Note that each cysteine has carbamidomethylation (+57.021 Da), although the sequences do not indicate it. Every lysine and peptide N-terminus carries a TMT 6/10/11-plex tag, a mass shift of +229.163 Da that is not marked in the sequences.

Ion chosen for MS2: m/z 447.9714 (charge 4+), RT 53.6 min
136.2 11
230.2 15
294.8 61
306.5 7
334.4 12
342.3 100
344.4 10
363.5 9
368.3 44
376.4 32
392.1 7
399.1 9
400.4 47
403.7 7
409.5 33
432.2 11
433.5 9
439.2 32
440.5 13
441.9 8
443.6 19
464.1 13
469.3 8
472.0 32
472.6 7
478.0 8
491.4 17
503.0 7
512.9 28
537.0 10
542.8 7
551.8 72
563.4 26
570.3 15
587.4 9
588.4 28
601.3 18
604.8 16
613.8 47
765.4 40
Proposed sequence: IGYSDPSDVPDK plus a calcium ion in place of two protons (+37.947 Da), site not determined
Conf.: 0.90
Organism: Mus musculus
Labelled peaks: Imm-Y (136.2); y3(2+) (294.8); y4(2+) (344.4); y1 (376.4); b2 (400.4); b6(2+) (432.2); p-18(4+) (443.6); y2 (491.4); y7(2+) (512.9); b8-18(2+) (542.8); b8(2+) (551.8); b3 (563.4); y8(2+) (570.3); y3 (588.4); b9(2+) (601.3); y9(2+) (613.8); b5 (765.4)

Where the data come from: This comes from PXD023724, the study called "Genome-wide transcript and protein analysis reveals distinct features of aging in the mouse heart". The sample was taken from Mus musculus. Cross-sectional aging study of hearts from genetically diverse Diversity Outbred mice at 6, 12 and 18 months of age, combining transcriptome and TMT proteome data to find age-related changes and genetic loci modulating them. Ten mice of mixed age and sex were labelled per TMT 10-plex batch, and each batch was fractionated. Whole hearts lysed in SDS buffer, reduced/alkylated, methanol/chloroform precipitated, Lys-C/trypsin digested, TMT 10-plex labelled, basic reversed-phase fractionated into 24 fractions, LC-MS/MS on Orbitrap Fusion. Experimental condition: strain: Diversity Outbred; material: heart; mixed in run: 10 mice of ages 6, 12 and 18 months, both sexes. Cleavage enzyme: trypsin. These are CID spectra acquired on Orbitrap Fusion. Low-resolution MS/MS; allow 0.5 m/z on fragment masses.